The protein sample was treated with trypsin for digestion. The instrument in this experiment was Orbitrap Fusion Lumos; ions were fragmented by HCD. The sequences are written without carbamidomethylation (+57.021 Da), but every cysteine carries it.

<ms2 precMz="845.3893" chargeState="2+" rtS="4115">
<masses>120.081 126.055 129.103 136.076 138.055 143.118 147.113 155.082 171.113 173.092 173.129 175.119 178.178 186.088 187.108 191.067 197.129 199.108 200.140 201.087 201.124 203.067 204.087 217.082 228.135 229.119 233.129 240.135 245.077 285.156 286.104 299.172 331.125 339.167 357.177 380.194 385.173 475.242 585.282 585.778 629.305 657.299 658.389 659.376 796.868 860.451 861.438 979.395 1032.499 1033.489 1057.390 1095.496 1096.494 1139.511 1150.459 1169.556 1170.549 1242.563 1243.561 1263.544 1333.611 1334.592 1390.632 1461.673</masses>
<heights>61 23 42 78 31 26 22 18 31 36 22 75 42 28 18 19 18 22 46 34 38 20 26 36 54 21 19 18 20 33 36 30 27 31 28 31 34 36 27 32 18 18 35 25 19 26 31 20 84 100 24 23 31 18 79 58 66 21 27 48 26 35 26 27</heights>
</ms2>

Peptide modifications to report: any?
No, none to report.

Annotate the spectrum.
y1 175.119; y3 475.242; y7 979.395; y9 1150.459; y10 1263.544; y11 1334.592; b2 171.113; b3 285.156; b4-NH3 339.167; a2 143.118

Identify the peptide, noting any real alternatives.
GINAALGNMEEDNWR (high)